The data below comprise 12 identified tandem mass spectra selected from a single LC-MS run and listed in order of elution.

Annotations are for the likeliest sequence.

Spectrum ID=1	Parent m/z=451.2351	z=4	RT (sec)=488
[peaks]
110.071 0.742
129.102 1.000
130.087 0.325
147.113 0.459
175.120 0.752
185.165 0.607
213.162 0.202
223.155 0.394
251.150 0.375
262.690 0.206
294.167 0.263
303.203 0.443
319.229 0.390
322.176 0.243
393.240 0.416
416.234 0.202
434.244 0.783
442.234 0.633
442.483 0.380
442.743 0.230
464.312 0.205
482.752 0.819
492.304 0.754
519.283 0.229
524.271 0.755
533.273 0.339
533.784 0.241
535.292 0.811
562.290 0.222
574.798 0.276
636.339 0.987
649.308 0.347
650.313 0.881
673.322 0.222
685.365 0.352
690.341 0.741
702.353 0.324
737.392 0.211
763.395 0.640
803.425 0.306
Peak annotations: immonium H 110.071 | y1-H2O 129.102 | y1-NH3 130.087 | y1 147.113 | b2 294.167 | y3 303.203 | b3 393.240 | b8-H2O++ 416.234 | y4 434.244 | a4 464.312 | b9++ 482.752 | b4 492.304 | b10-H2O++ 524.271 | b10++ 533.273 | y5 535.292 | b11-H2O++ 574.798 | y6 636.339 | y7 737.392
ID: RHVVKGDGDTTTTMGVK (99%)
Formula: C74H128N24O26S
Theoretical neutral mass: 1800.9152 Da
Precursor error: -2.2 ppm
Source protein: Beta-ketoacyl-[acyl-carrier-protein] synthase III (fabH, F0R9Z7)
Protein's organism: Cellulophaga lytica
Order taken from the database: R1-H2, K5-D9, G15-V16

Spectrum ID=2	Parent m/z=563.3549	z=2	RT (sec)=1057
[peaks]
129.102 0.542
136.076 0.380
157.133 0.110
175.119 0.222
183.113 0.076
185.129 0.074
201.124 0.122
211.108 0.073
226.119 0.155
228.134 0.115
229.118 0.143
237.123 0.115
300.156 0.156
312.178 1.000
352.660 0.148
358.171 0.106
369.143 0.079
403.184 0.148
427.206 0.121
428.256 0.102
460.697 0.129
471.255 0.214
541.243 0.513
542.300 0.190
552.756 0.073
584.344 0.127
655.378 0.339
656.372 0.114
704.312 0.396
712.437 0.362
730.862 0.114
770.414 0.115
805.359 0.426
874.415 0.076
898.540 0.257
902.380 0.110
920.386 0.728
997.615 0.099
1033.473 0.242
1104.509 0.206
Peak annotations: y1-H2O 129.102 | y6 712.437 | y8 898.540 | y9 997.615
ID: KVSVPQVIQK (90%)
Formula: C51H92N14O14
Theoretical neutral mass: 1124.6917 Da
Precursor error: +3.1 ppm
Source protein: PASTA domain containing protein (Celly_0564, F0RAK6)
Protein's organism: Cellulophaga lytica
Order taken from the database: S3-V4, P5-K10
Likely co-fragmented peptide: INKDIAIDTYNDHR (3+), giving y1 175.119 | b2 228.134 | y2 312.178 | y3 427.206 | b4 471.255 | b5 584.344 | b6 655.378 | y5 704.312 | y6 805.359 | y7 920.386 | y8 1033.473 | y9 1104.509

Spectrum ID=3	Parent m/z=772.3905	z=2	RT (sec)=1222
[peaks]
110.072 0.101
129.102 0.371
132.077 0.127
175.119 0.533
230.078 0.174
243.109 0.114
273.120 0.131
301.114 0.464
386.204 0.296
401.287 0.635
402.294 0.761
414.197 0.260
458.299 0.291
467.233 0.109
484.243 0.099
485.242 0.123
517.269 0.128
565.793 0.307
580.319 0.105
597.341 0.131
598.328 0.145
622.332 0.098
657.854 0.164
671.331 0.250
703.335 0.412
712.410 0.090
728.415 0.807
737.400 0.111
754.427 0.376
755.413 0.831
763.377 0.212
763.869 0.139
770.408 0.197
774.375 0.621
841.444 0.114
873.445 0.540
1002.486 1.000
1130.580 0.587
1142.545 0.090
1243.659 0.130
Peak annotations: y1 175.119 | b3 230.078 | a4 273.120 | b4 301.114 | a5 386.204 | b5 414.197 | y4 517.269 | y10++ 565.793 | y11++ 622.332 | y12++ 657.854 | b7 671.331 | y6 703.335 | p-H2O++ 763.377 | p-NH3++ 763.869 | b8 770.408 | y7 774.375 | b9 841.444 | y8 873.445 | y9 1002.486 | y10 1130.580 | b12 1142.545 | y11 1243.659
ID: GGDALKEVAGEDINR (99%)
Formula: C63H106N20O25
Theoretical neutral mass: 1542.7638 Da
Precursor error: +1.7 ppm
Source protein: Gliding motility protein SprA N-terminal domain-containing protein (Celly_1877, F0RCK3)
Protein's organism: Cellulophaga lytica
Order taken from the database: G1-D3, G10-E11, I13-N14

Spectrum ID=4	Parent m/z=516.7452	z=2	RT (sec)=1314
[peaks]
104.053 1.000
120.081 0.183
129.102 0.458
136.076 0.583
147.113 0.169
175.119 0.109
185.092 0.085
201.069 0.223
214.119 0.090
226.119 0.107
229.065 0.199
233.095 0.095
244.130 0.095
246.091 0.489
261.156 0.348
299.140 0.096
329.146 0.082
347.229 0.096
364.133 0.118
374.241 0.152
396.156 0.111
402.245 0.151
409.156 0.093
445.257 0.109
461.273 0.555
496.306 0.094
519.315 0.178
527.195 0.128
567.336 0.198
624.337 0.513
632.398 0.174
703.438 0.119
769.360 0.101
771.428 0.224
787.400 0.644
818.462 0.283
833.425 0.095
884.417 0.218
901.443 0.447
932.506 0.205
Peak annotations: immonium M 104.053 | y1-H2O 129.102 | immonium Y 136.076 | y1 147.113 | b2-NH3 229.065 | y2-NH3 244.130 | b2 246.091 | y2 261.156 | y3 374.241 | b3 409.156 | y4 461.273 | y5 624.337 | y6 787.400 | y7-NH3 884.417 | y7 901.443
ID: MNYYSLNK (99%)
Formula: C46H69N11O14S
Theoretical neutral mass: 1031.4746 Da
Precursor error: +1.2 ppm
Source protein: Threonine synthase (Celly_0286, F0RH83)
Protein's organism: Cellulophaga lytica
Order taken from the database: none

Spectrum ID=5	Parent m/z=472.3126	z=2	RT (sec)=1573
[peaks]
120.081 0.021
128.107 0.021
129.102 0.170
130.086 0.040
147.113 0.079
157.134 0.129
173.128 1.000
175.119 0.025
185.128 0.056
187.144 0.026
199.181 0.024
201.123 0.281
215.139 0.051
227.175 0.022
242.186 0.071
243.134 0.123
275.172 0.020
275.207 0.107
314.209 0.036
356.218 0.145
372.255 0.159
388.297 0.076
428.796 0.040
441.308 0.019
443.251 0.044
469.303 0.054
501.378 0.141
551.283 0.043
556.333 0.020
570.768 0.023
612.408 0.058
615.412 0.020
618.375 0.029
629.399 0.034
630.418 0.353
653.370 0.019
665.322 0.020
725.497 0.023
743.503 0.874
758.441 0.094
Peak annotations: y1-H2O 129.102 | y1-NH3 130.086 | y1 147.113 | a2 173.128 | internal II-CO 199.181 | b2 201.123 | internal IE-CO 215.139 | internal II 227.175 | internal LK 242.186 | internal IE 243.134 | y2 275.207 | b3 314.209 | internal IIE 356.218 | y6++ 372.255 | y3 388.297 | y7++ 428.796 | b4 443.251 | internal IIEI 469.303 | y4 501.378 | b5 556.333 | y5-H2O 612.408 | y5 630.418 | y6-H2O 725.497 | y6 743.503
ID: SIIEILKK (99%)
Formula: C44H82N10O12
Theoretical neutral mass: 942.6114 Da
Precursor error: -0.8 ppm
Source protein: Carbamoyl-phosphate synthase, large subunit (Celly_0164, F0RGH4)
Protein's organism: Cellulophaga lytica
Order taken from the database: none

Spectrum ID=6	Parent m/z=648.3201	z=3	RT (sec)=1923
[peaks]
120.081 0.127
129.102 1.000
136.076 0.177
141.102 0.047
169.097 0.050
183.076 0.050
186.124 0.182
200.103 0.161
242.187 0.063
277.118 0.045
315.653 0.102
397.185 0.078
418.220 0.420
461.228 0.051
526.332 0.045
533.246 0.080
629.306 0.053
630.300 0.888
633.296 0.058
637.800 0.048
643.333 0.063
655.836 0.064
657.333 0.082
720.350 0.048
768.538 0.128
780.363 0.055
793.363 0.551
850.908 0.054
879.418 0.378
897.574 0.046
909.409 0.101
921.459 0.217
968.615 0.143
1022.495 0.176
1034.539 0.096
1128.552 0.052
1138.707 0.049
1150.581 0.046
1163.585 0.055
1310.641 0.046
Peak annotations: immonium F 120.081 | immonium Y 136.076 | b2-NH3 169.097 | b2 186.124 | internal LK 242.187 | internal FE 277.118 | y5++ 315.653 | y6++ 397.185 | y3 418.220 | y7++ 461.228 | y4 533.246 | y5 630.300 | b6 633.296 | y10++ 655.836 | b11++ 657.333 | y11++ 720.350 | b7 780.363 | y6 793.363 | y13++ 850.908 | y14++ 879.418 | b8 909.409 | y7 921.459 | b9 1022.495 | y8 1034.539 | b10 1150.581 | y9 1163.585 | y10 1310.641
ID: GKGNFEFELKYPDWGR (99%)
Formula: C91H127N23O25
Theoretical neutral mass: 1941.9373 Da
Precursor error: +0.6 ppm
Source protein: Alpha-2-macroglobulin domain protein (Celly_1124, F0RFK4)
Protein's organism: Cellulophaga lytica
Order taken from the database: G1-K2, N4-F5, W14-R16

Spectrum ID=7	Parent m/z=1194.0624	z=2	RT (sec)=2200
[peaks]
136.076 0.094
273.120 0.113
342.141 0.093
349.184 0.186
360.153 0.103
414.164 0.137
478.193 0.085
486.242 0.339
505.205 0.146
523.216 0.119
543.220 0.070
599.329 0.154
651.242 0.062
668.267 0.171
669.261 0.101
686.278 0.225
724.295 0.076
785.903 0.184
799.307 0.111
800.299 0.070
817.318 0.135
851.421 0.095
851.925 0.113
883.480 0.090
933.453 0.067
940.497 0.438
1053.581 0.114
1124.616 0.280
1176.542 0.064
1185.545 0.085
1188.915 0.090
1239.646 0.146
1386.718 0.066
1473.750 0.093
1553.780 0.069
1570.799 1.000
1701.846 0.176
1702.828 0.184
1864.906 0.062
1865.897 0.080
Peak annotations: immonium Y 136.076 | b3 273.120 | b4-H2O 342.141 | y3 349.184 | b4 360.153 | internal SYY 414.164 | y4 486.242 | b5-H2O 505.205 | b5 523.216 | y5 599.329 | b6-H2O 668.267 | b6 686.278 | y15++ 785.903 | b7-H2O 799.307 | b7-NH3 800.299 | b7 817.318 | y16++ 851.421 | y16++ isotope 851.925 | y8 883.480 | y9 940.497 | y10 1053.581 | y11 1124.616 | p-NH3++ 1185.545 | y12 1239.646 | y13 1386.718 | y14 1473.750 | y15-NH3 1553.780 | y15 1570.799 | y16 1701.846 | y17 1864.906 | y17 isotope 1865.897
ID: SGQSYYMPSFDAIGGNIIHSSR (99%)
Formula: C104H155N29O34S
Theoretical neutral mass: 2386.1012 Da
Precursor error: +3.8 ppm
Source protein: Putative outer membrane protein probably involved in nutrient binding protein (Celly_0670, F0RBA2)
Protein's organism: Cellulophaga lytica
Order taken from the database: S1-Q3, G15-I17, S20-R22

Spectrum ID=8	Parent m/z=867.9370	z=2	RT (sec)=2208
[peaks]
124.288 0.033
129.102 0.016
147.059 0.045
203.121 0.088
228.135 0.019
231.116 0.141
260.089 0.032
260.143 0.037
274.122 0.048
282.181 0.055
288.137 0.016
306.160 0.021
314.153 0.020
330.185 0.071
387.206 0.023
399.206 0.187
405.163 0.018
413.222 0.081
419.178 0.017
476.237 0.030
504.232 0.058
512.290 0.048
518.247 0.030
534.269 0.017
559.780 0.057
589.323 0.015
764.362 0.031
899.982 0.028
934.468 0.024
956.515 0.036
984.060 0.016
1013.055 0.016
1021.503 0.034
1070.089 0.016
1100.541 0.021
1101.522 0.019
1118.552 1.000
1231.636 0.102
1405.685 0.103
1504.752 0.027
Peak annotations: a2 203.121 | b2 231.116 | internal C[+71.0371]I-CO 260.143 | internal VC[+71.0371] 274.122 | internal C[+71.0371]I 288.137 | y2 306.160 | b3 330.185 | internal VC[+71.0371]I 387.206 | a4 476.237 | b4 504.232 | y4 534.269 | y10++ 559.780 | y6 764.362 | y8 934.468 | y9 1021.503 | y10-H2O 1100.541 | y10-NH3 1101.522 | y10 1118.552 | y11 1231.636 | y12 1405.685 | y13 1504.752
ID: MVVC[+71.0371]IPSGITEVEMR (90%)
Source protein: Cell shape-determining protein MreB (mreB, F0RCD1)
Protein's organism: Cellulophaga lytica

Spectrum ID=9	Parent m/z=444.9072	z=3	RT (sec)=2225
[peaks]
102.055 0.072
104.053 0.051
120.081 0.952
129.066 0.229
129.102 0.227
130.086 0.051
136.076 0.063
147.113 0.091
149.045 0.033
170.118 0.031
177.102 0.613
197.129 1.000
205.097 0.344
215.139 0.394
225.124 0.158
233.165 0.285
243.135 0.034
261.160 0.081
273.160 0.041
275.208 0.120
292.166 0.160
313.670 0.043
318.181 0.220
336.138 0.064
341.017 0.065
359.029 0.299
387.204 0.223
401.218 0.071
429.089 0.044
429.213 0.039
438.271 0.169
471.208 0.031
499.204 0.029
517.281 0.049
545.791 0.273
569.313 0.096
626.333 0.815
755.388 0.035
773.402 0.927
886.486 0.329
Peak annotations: a1 102.055 | immonium M 104.053 | immonium F 120.081 | y1-H2O 129.102 | y1-NH3 130.086 | immonium Y 136.076 | y1 147.113 | internal GF-CO 177.102 | internal GF 205.097 | a2 215.139 | b2-H2O 225.124 | internal FL-CO 233.165 | b2 243.135 | internal FL 261.160 | y2 275.208 | internal YK 292.166 | y5++ 313.670 | internal IGF 318.181 | internal FGM 336.138 | y6++ 387.204 | b4-H2O 429.213 | y3 438.271 | internal FGMY 499.204 | y8++ 517.281 | y9++ 545.791 | y4 569.313 | y5 626.333 | y6 773.402 | y7 886.486
ID: EIGFLFGMYKK (99%)
Formula: C65H97N13O15S
Theoretical neutral mass: 1331.6948 Da
Precursor error: +3.7 ppm
Source protein: Glutamate dehydrogenase (Celly_1066, F0REU0)
Protein's organism: Cellulophaga lytica
Order taken from the database: E1-I2

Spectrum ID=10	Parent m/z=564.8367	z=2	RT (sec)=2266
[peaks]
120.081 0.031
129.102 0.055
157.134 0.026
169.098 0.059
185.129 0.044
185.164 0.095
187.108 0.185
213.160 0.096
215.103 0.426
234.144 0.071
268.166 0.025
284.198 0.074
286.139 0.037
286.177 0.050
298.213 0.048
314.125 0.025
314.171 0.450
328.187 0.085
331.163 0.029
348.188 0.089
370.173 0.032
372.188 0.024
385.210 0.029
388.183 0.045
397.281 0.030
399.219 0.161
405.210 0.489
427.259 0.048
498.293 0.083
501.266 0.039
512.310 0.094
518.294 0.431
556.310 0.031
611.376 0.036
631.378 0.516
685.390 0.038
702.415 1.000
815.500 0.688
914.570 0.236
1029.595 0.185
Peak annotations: y1-H2O 129.102 | internal LA-CO 157.134 | internal LA 185.129 | internal VL-CO 185.164 | a2 187.108 | internal VL 213.160 | b2 215.103 | y2 234.144 | internal VLA 284.198 | a3 286.177 | internal LAL 298.213 | b3 314.171 | internal DVL 328.187 | y3-NH3 331.163 | y3 348.188 | internal IGNS 372.188 | y4-NH3 388.183 | internal VLAL 397.281 | y4 405.210 | b4 427.259 | b5 498.293 | y5-NH3 501.266 | y5 518.294 | b6 611.376 | y6 631.378 | y7-NH3 685.390 | y7 702.415 | y8 815.500 | y9 914.570 | y10 1029.595
ID: VDVLALIGNSK (99%)
Formula: C50H89N13O16
Theoretical neutral mass: 1127.6550 Da
Precursor error: +3.4 ppm
Source protein: Glyceraldehyde-3-phosphate dehydrogenase (NADP(+)) (Celly_2751, F0RAZ1)
Protein's organism: Cellulophaga lytica
Order taken from the database: S10-K11

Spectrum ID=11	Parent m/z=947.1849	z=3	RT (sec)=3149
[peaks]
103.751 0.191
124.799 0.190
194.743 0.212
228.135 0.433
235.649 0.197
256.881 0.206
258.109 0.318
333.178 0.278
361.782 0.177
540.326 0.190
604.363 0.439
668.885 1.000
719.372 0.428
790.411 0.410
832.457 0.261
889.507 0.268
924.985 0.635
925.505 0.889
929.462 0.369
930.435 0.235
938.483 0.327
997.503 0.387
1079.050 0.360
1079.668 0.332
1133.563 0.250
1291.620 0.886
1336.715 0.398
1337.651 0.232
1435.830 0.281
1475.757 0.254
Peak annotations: b2 228.135 | internal QE 258.109 | y3 333.178 | b9++ 540.326 | b10++ 604.363 | b11++ 668.885 | y6 719.372 | y7 790.411 | b9 1079.668 | y10 1133.563 | y12 1291.620 | b12 1435.830
ID: LNIQIVRELQEVLGTEDVAC[+71.0371]VIDAK (90%)
Source protein: GTP cyclohydrolase 1 (folE, F0RGD1)
Protein's organism: Cellulophaga lytica

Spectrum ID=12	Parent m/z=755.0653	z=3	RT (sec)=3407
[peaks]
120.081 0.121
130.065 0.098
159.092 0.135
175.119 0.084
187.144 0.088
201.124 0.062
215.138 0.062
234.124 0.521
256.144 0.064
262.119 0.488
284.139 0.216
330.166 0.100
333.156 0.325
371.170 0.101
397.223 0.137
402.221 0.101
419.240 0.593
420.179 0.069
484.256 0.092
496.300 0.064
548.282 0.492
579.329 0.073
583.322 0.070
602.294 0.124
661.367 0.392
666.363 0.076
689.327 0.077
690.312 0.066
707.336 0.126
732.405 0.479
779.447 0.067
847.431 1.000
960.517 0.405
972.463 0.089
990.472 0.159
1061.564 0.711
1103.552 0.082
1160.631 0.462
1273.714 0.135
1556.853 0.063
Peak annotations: immonium F 120.081 | immonium W 159.092 | y1 175.119 | internal TL-CO 187.144 | internal SI 201.124 | internal TL 215.138 | a2 234.124 | internal PW-CO 256.144 | b2 262.119 | internal PW 284.139 | internal TLD 330.166 | b3 333.156 | internal SPW 371.170 | internal PWI 397.223 | y3 419.240 | internal ISPW 484.256 | y4 548.282 | b6-H2O 602.294 | y5 661.367 | b7-H2O 689.327 | b7-NH3 690.312 | b7 707.336 | y6 732.405 | y7 847.431 | y8 960.517 | b9-H2O 972.463 | b9 990.472 | y9 1061.564 | b10 1103.552 | y10 1160.631 | y11 1273.714 | y13 1556.853
ID: NFASSISPWIVTLDALEPFR (99%)
Formula: C106H159N25O30
Theoretical neutral mass: 2262.1685 Da
Precursor error: +2.5 ppm
Source protein: fumarylacetoacetase (Celly_2655, F0R9X7)
Protein's organism: Cellulophaga lytica
Order taken from the database: N1-F2, S4-S7, P8-W9, P18-F19

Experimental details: The study's record names Cellulophaga lytica and Pseudosulfitobacter pseudonitzschiae. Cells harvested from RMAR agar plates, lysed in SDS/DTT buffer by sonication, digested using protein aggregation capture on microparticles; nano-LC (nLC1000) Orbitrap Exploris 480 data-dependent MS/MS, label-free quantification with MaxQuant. The sample: material: cells from agar colonies; medium: RMAR agar (1.2% agar). Proteins were subjected to digestion with trypsin. Instrument used: Orbitrap Exploris 480. Fragmentation used: HCD.